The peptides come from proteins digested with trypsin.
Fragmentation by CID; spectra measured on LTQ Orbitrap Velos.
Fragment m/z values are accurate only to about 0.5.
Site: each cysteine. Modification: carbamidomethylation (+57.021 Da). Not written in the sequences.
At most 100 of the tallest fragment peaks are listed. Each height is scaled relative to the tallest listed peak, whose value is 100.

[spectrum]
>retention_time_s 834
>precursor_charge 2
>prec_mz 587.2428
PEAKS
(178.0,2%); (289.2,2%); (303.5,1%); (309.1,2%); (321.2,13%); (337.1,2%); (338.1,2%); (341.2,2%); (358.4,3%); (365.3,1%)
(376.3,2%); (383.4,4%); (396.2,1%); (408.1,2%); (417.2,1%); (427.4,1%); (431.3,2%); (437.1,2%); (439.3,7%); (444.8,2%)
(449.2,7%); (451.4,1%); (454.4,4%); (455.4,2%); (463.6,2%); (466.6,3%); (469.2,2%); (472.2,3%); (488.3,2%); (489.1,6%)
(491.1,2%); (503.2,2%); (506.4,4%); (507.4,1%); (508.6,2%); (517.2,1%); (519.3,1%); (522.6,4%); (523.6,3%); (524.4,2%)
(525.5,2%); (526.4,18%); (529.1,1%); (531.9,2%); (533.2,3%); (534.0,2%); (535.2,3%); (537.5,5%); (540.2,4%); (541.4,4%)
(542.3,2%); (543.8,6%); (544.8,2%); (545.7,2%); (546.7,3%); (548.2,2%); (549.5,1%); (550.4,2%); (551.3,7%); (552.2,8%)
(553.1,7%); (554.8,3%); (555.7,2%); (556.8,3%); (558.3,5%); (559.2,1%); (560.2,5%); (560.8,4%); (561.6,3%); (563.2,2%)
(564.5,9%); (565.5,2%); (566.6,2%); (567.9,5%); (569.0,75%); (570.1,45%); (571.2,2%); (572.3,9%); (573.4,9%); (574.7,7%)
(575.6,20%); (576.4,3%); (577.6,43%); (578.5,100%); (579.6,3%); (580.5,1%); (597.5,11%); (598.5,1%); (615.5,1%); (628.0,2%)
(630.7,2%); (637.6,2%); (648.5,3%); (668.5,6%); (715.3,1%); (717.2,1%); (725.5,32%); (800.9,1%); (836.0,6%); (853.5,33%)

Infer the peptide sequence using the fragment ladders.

Taking the precursor at m/z 587.2428 with its charge of 2+, we get a neutral mass of 1172.471 Da.

The y series is read from the C-terminus and starts from water plus a proton (19.018):
y 439.3: +420.3 = a gap, left open
y 526.4: +87.1 = S
y 597.5: +71.1 = A
y 668.5: +71.0 = A
y 725.5: +57.0 = G
y 853.5: +128.0 = K/Q
From the final y ion to the whole peptide (MH+): 320.0 = possibly C(+57.02) + C(+57.02)

b series, reading in from the N-terminus, initial value a proton (1.007):
b2 321.2: +320.2 = possibly C(+57.02) + C(+57.02)
b3 449.2: +128.0 = K/Q

The steps fix <gap 320.2>(K/Q)GAAS<gap 420.3>, where a mass stands for residues that they leave open.

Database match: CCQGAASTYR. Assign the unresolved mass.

320.2 Da is C[Carbamidomethyl]C[Carbamidomethyl], whose residues add up to 320.061.
420.3 Da is TYR, whose residues add up to 420.212.
Calculated mass 1172.470 Da; observed 1172.471 Da.

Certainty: high
Annotation: 578.5 -> parent-18(2+) | 853.5 -> y8 | 725.5 -> y7 | 526.4 -> y4 | 321.2 -> b2 | 597.5 -> y5 | 449.2 -> b3 | 439.3 -> y3 | 668.5 -> y6 | 560.2 -> b5-17 | 598.5 -> y5 M+1